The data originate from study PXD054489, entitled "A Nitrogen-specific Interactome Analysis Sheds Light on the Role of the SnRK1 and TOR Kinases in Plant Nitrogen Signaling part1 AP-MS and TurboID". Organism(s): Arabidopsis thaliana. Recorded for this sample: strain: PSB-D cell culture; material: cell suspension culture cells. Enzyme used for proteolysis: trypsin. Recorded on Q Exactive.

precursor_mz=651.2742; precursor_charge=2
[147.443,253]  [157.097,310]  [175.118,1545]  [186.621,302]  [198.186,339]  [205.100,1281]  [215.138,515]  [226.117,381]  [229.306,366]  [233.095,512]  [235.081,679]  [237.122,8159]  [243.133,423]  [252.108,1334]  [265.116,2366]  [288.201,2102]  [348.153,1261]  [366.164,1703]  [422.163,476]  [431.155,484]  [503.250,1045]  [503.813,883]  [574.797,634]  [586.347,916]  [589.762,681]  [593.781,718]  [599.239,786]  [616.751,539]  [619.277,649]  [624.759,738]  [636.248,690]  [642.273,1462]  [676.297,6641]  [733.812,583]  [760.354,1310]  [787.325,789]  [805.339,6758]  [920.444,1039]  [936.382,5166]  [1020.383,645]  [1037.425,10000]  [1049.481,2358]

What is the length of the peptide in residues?
Peptide length = 11 residues.

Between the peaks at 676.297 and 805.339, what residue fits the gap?
Gap of 129.042 observed, consistent with residue mass 129.043 for glutamate (E).

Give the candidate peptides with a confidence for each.
TYTMEGSNQDR
Certainty: high
Alternatives: none

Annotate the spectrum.
y1	175.118
int TM-CO	205.100
int TM	233.095
a2	237.122
b2	265.116
b3-H2O	348.153
b3	366.164
y5	619.277
y6	676.297
y7-H2O	787.325
y7	805.339
y8	936.382
y9	1037.425

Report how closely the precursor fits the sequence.
Calculated m/z: 651.2750; error: -1.2 ppm.

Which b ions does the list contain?
b2 and b3.

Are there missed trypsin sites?
Zero.